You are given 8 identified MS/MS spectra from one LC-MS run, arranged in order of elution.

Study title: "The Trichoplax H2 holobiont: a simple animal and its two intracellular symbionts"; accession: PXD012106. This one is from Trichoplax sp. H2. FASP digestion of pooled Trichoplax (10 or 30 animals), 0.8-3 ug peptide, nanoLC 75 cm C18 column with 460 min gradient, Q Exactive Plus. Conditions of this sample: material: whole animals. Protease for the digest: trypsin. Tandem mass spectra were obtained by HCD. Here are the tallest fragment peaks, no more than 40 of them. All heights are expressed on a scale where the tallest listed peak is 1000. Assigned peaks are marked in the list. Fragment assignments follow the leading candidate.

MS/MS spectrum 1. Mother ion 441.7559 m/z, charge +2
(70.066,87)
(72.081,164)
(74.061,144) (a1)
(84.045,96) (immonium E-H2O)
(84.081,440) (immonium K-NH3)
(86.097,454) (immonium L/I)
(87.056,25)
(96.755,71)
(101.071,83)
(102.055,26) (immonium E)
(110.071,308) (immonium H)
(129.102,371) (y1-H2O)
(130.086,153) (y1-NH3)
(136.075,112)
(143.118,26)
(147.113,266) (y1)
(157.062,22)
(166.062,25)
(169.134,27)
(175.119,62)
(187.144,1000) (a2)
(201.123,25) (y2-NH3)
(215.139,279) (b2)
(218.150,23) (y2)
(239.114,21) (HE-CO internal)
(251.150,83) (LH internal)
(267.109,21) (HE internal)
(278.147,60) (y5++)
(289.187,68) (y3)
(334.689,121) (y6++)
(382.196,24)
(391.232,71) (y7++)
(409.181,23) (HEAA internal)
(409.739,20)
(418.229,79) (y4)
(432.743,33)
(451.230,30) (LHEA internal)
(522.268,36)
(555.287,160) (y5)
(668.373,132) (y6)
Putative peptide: TLLHEAAK
Match confidence: very strong, 99%
Next best: -
Modifications: none
Matched intensity: 84%
Protein match: FERM domain-containing protein (TRIADDRAFT_19795, B3RHY4)

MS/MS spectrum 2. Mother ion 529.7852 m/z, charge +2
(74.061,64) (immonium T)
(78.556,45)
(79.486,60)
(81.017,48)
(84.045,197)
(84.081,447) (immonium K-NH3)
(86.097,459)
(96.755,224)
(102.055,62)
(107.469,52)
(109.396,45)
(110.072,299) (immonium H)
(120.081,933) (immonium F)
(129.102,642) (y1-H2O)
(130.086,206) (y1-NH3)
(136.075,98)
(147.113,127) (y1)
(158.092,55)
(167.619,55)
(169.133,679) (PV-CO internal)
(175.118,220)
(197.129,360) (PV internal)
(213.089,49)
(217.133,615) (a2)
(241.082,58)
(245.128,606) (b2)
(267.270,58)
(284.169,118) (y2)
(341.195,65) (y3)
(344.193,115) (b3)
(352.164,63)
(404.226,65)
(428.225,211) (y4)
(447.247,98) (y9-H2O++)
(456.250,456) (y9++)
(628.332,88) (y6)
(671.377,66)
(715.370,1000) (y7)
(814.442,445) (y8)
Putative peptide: FPVSTVSGHK
Match confidence: very strong, 99%
Next best: -
Modifications: none
Matched intensity: 79%
Protein match: Purine nucleoside phosphorylase (TRIADDRAFT_55525, B3RV48)

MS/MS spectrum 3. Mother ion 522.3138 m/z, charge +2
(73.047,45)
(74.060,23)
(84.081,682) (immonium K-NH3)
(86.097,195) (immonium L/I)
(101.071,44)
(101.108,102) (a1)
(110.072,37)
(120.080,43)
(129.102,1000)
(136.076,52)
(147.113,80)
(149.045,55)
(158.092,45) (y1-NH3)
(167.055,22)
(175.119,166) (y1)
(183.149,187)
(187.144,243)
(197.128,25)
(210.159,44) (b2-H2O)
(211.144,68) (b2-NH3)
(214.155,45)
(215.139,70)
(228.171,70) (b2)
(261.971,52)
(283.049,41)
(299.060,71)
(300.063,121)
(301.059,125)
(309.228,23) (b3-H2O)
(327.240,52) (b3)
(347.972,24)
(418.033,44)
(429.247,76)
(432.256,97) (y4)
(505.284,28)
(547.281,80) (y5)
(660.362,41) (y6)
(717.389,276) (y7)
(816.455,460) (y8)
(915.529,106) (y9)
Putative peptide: KVVGIDSVAR
Match confidence: very strong, 99%
Next best: -
Modifications: none
Matched intensity: 50%
Protein match: Uncharacterized protein (TRIADDRAFT_33763, B3SD55)

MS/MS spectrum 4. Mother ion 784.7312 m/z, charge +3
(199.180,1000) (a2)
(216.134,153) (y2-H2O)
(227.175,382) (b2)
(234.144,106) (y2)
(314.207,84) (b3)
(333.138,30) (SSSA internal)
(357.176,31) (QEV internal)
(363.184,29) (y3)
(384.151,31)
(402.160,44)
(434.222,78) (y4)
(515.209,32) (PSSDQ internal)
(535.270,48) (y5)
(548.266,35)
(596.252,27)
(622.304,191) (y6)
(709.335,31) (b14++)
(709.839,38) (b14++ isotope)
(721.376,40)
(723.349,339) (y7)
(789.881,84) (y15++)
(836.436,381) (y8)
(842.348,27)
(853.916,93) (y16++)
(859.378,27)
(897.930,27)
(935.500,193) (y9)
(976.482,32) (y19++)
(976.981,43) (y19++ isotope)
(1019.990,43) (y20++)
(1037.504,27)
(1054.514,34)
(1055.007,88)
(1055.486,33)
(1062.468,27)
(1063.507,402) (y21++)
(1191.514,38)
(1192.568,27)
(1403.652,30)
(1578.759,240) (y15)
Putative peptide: LISSSASKPSSDQEVITSTAESK
Match confidence: very strong, 99%
Next best: -
Modifications: none
Matched intensity: 88%
Protein match: ADF-H domain-containing protein (TRIADDRAFT_31115, B3S8G4)

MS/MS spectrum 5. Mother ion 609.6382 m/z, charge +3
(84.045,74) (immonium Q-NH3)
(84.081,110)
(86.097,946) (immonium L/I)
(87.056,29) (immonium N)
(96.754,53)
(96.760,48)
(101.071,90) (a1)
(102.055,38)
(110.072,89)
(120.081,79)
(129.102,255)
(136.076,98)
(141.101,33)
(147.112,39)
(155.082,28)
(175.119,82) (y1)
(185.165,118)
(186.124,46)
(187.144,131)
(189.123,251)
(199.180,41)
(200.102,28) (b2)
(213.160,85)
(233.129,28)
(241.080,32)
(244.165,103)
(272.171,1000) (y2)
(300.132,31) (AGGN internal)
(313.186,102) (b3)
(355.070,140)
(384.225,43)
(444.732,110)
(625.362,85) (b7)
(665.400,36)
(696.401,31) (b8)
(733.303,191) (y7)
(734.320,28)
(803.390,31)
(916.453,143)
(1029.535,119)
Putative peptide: QALLGAAAAGGNVGDSSDPR
Match confidence: strong, 90%
Next best: -
Modifications: none
Matched intensity: 53%
Protein match: Rho GDP-dissociation inhibitor 3 (TRIADDRAFT_63598, B3RMN3)

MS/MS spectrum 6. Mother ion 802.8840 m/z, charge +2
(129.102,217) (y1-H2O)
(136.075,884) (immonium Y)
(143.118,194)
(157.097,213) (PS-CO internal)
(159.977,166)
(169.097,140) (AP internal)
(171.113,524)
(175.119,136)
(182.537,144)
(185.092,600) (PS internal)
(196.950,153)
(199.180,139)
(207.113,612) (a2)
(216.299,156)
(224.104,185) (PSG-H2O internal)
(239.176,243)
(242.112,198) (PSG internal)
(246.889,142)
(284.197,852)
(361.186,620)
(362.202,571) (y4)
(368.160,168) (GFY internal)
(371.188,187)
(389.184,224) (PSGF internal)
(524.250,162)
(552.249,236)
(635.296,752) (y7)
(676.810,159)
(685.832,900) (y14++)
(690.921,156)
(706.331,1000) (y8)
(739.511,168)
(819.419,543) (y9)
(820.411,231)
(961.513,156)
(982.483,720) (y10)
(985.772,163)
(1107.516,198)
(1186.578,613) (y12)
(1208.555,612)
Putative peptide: YAPSGFYIASADTGGK
Match confidence: strong, 90%
Next best: -
Modifications: none
Matched intensity: 59%
Protein match: Uncharacterized protein (TRIADDRAFT_57716, B3S079)

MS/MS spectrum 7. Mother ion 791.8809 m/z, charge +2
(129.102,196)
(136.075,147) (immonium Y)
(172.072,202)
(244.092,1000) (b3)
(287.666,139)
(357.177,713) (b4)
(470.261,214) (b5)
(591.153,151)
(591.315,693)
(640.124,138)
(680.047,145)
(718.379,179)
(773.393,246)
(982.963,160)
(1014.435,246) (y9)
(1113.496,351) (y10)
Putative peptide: DGALIVSGSYDGLC[+57.0215]R
Match confidence: strong, 90%
Next best: -
Modifications: carbamidomethylation on C14
Matched intensity: 54%
Protein match: Histone H3 recognition and presentation By the Wdr5 module Of the Mll1 complex (TRIADDRAFT_53600, B3RPN2)

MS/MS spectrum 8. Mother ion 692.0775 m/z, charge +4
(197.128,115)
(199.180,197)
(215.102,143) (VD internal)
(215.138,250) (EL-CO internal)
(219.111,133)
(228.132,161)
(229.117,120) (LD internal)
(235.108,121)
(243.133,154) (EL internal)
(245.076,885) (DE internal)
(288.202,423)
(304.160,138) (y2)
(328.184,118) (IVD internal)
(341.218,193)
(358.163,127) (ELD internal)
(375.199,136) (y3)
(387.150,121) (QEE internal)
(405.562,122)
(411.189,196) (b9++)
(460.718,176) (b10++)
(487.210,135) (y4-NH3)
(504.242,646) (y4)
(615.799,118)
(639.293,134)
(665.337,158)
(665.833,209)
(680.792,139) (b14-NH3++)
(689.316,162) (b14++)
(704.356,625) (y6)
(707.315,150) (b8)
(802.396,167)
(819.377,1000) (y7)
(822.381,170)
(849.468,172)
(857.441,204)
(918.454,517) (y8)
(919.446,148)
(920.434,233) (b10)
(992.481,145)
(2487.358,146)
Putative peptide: AGAHGQNANVAQEELDEIVDSIEAER
Match confidence: strong, 90%
Next best: -
Modifications: none
Matched intensity: 66%
Protein match: Major facilitator superfamily (MFS) profile domain-containing protein (TRIADDRAFT_64243, B3S799)